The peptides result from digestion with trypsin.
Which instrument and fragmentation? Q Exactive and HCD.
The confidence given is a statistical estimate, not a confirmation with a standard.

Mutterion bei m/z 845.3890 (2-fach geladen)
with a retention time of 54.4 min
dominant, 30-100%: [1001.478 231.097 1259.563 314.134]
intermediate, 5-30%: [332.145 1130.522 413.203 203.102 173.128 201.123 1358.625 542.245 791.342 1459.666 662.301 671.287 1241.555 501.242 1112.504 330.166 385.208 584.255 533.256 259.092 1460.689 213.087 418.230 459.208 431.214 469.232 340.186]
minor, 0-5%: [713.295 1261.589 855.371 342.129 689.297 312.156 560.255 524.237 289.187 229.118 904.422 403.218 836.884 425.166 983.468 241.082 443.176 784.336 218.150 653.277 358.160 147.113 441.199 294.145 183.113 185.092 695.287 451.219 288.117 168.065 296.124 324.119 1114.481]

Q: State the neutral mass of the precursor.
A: 1688.763 Da, the result of (m/z minus 1.00728) times 2.

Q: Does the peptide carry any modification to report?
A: No reportable modification.

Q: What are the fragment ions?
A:
147.113 y1
218.150 y2
289.187 y3
418.230 y4
533.256 y5
662.301 y6
791.342 y7
904.422 y8
1001.478 y9
501.242 y9++
1130.522 y10
1259.563 y11
1358.625 y12
1459.666 y13
231.097 b2
332.145 b3
431.214 b4
560.255 b5
689.297 b6
201.123 y2-NH3
983.468 y9-H2O
1112.504 y10-H2O
1241.555 y11-H2O
213.087 b2-H2O
314.134 b3-H2O
413.203 b4-H2O
542.245 b5-H2O
671.287 b6-H2O
203.102 a2
403.218 a4
229.118 int VE
241.082 int EE-H2O
259.092 int EE
312.156 int ETV-H2O
330.166 int ETV
340.186 int EPL
358.160 int VEE
459.208 int ETVE
469.232 int EEPL
584.255 int PLEED
713.295 int PLEEDE

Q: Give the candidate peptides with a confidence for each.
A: TETVEEPLEEDEAAK
P(correct): 99%
Alternative assignments: n/a

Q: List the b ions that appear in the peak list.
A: b2, b3, b4, b5 and b6.

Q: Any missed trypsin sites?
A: Zero missed sites.

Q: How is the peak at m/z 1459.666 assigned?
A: m/z 1459.666 is y13: the last 13 residues (TVEEPLEEDEAAK), charge 1+.